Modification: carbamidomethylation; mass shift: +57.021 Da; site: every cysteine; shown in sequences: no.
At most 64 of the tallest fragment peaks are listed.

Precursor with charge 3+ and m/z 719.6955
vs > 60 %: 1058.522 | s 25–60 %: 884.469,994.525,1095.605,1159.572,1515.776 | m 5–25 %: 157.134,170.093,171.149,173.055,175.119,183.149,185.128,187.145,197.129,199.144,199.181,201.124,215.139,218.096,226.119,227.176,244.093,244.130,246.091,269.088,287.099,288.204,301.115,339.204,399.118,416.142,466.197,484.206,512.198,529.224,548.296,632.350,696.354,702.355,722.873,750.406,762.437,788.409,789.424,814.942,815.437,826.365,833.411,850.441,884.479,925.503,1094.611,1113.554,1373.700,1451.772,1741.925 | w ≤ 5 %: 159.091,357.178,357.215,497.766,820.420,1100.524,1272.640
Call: DGNELIAATITPQHLM[Oxidation]FNR
Posterior probability: 99%
Next best: none in contention
Molecular formula: C93H149N27O30S | Precursor error: -1.7 ppm | Cleavages seen: 13 of 18 | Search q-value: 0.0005 | Order not shown by the fragments: D1-G2, P12-Q13, L15-N18
Fragment assignments:
m/z 173.06: b2
m/z 175.12: y1
m/z 226.12: internal AAT-H2O
m/z 244.13: internal AAT
m/z 269.09: b3-H2O
m/z 287.10: b3
m/z 301.12: internal GNE
m/z 357.18: internal NEL
m/z 357.22: internal IAAT
m/z 399.12: b4-NH3
m/z 416.14: b4
m/z 512.20: b5-NH3
m/z 529.22: b5
m/z 632.35: y5-CH4SO
m/z 696.35: y5
m/z 722.87: y12++
m/z 814.94: y14++
m/z 815.44: y14++ isotope
m/z 833.41: y6
m/z 994.53: y8-CH4SO
m/z 1058.52: y8
m/z 1159.57: y9
m/z 1272.64: y10
m/z 1373.70: y11
m/z 1451.77: y13-CH4SO
m/z 1515.78: y13
m/z 1741.93: y15

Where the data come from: Taxon: Enterobacter cloacae. Experimental condition: strain: ATCC 23355; material: cell lysate; extract: streptavidin enrichment of click-labelled proteins. Proteins were digested with trypsin. Instrument: Q Exactive Plus. Fragment peaks have been charge-reduced to 1+ wherever their charge could be determined.